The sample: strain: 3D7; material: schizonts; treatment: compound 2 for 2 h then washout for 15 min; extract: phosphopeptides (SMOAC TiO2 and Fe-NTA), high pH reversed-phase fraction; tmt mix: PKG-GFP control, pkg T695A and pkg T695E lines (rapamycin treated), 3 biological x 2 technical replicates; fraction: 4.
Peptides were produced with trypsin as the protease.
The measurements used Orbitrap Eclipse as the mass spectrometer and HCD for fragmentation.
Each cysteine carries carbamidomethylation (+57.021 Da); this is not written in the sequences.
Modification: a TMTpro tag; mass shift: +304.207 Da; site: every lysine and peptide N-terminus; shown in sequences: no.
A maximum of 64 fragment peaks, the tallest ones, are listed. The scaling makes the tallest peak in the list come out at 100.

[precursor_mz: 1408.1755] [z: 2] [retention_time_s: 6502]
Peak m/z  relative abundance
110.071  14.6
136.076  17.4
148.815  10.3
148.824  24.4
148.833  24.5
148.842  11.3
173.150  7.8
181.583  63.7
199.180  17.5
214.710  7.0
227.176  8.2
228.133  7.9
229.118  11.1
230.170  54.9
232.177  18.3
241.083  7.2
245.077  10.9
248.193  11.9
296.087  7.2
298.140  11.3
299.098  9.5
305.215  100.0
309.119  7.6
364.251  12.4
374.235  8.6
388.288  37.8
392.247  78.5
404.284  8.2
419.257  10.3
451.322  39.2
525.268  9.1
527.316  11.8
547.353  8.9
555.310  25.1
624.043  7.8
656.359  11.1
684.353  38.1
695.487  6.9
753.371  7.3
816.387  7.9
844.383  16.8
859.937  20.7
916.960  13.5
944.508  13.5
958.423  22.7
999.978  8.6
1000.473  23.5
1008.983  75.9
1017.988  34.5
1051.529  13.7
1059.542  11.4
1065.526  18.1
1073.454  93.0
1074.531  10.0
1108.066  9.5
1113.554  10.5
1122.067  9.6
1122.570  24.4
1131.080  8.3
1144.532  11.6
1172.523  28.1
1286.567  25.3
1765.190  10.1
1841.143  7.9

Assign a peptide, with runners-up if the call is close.
* SYECNDVNKNS[+79.9663]DIIILDD (prob. 99%)

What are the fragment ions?
136.076: imm Y, 199.180: II-CO internal, 227.176: II internal, 229.118: DI internal, 305.215: intact tag, 364.251: a(1), 392.247: b(1), 527.316: a(2), 547.353: NK internal, 555.310: b(2), 656.359: a(3), 684.353: b(3), 816.387: a(4), 844.383: b(4), 859.937: b(9) 2+, 916.960: b(10) 2+, 958.423: b(5), 1008.983: b(12)-H3PO4 2+, 1065.526: b(13)-H3PO4 2+, 1073.454: b(6), 1122.067: b(14)-H3PO4 2+, 1122.570: b(14)-H3PO4 2+ iso1, 1144.532: a(7), 1172.523: b(7), 1286.567: b(8)